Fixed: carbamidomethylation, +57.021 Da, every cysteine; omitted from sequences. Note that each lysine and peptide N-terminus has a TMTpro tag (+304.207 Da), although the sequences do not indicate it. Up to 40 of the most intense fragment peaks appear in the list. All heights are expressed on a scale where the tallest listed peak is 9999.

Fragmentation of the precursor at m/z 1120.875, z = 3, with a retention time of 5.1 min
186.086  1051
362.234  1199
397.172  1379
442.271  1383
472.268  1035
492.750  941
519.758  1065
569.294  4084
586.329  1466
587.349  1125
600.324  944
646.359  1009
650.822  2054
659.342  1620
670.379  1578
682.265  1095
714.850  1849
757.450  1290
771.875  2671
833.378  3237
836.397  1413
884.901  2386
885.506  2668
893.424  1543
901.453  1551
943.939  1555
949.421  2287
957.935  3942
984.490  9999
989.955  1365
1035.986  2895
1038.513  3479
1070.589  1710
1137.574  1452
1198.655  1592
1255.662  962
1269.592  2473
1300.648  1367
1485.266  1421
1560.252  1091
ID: GPQGLQGQQGGAGPTGPP(ox)GEP(ox)GDP(ox)GPMGPIGSR
Confidence in the match: 0.30
Also possible: GPQGLQGQQGGAGPTGPP(ox)GEP(ox)GDPGPM(ox)GPIGSR 0.05
Localization is not certain.
Neutral mass: 3359.603 Da
Identified fragments for the first candidate:
186.086  1051 (internal-QG)
362.234  1199 (b1+)
397.172  1379 (internal-PP(ox)GE)
442.271  1383 (n/a)
472.268  1035 (n/a)
492.750  941 (y10++)
519.758  1065 (n/a)
569.294  4084 (y6-NH3+)
586.329  1466 (y6+)
587.349  1125 (b3+)
600.324  944 (n/a)
646.359  1009 (n/a)
650.822  2054 (n/a)
659.342  1620 (n/a)
670.379  1578 (n/a)
682.265  1095 (n/a)
714.850  1849 (n/a)
757.450  1290 (b5+)
771.875  2671 (n/a)
833.378  3237 (y17++)
836.397  1413 (n/a)
884.901  2386 (n/a)
885.506  2668 (b6+)
893.424  1543 (n/a)
901.453  1551 (n/a)
943.939  1555 (n/a)
949.421  2287 (n/a)
957.935  3942 (n/a)
984.490  9999 (y10+)
989.955  1365 (n/a)
1035.986  2895 (n/a)
1038.513  3479 (n/a)
1070.589  1710 (b8+)
1137.574  1452 (n/a)
1198.655  1592 (b9+)
1255.662  962 (b10+)
1269.592  2473 (y13+)
1300.648  1367 (n/a)
1485.266  1421 (n/a)
1560.252  1091 (n/a)

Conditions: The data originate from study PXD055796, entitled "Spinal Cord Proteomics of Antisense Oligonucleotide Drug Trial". The sample derives from Homo sapiens. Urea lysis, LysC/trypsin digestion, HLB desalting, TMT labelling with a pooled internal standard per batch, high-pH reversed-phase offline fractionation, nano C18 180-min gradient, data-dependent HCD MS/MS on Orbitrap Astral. Enzyme: trypsin. Instrument used: Orbitrap Astral. Fragmentation used: HCD.